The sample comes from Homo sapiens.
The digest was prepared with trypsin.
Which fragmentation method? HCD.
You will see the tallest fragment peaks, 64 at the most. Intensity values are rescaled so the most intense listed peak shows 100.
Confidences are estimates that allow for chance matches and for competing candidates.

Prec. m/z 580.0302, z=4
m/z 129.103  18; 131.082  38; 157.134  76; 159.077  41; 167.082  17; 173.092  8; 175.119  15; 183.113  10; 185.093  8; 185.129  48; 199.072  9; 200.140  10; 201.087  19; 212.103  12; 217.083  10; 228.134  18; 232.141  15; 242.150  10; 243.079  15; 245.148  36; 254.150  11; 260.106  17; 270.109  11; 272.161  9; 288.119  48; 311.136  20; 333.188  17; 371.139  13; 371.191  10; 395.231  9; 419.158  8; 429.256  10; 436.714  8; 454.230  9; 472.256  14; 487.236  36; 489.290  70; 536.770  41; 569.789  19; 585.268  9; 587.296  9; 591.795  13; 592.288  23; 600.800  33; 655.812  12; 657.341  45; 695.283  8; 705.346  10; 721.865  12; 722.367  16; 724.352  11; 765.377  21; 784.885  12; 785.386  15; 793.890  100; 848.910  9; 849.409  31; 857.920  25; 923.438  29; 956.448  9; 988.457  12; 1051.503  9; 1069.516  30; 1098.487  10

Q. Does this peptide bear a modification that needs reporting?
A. No, none.

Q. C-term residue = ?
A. Arginine (R).

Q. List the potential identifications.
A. LASAEMQGSELQVTMHDTRGR
Estimated probability: 99%
Other candidates: none

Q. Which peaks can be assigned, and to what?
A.
| m/z | ion |
|---|---|
| 131.082 | AS-28 internal |
| 157.134 | a2 |
| 159.077 | AS internal |
| 173.092 | AE-28 internal |
| 175.119 | y1 |
| 185.129 | b2 |
| 199.072 | SE-18 internal |
| 200.140 | QV-28 internal |
| 201.087 | AE internal |
| 217.083 | SE internal |
| 228.134 | QV internal |
| 232.141 | y2 |
| 242.150 | LQ internal |
| 245.148 | y4^2+ |
| 254.150 | b3-18 |
| 260.106 | MQ internal |
| 270.109 | SAE-18 internal |
| 272.161 | b3 |
| 288.119 | SAE internal |
| 371.191 | y6^2+ |
| 419.158 | SAEM internal |
| 436.714 | y7^2+ |
| 454.230 | b5-18 |
| 487.236 | y8^2+ |
| 489.290 | y4 |
| 536.770 | y9^2+ |
| 585.268 | b6-18 |
| 587.296 | y5-17 |
| 591.795 | y10-18^2+ |
| 592.288 | y10-17^2+ |
| 600.800 | y10^2+ |
| 657.341 | y11^2+ |
| 721.865 | y12^2+ |
| 722.367 | y12^2+ isotope |
| 724.352 | y6-17 |
| 765.377 | y13^2+ |
| 784.885 | y14-18^2+ |
| 785.386 | y14-18^2+ isotope |
| 793.890 | y14^2+ |
| 848.910 | y15-18^2+ |
| 849.409 | y15-17^2+ |
| 857.920 | y15^2+ |
| 923.438 | y16^2+ |

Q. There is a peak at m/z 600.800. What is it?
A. The peak at m/z 600.800 is assigned to y10^2+, which represents the last 10 residues (QVTMHDTRGR), charge 2+.

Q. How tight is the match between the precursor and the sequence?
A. With a calculated m/z of 580.0310, the error comes to -1.5 ppm.

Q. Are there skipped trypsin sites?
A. 1 found, after R19.

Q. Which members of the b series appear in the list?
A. b2 and b3.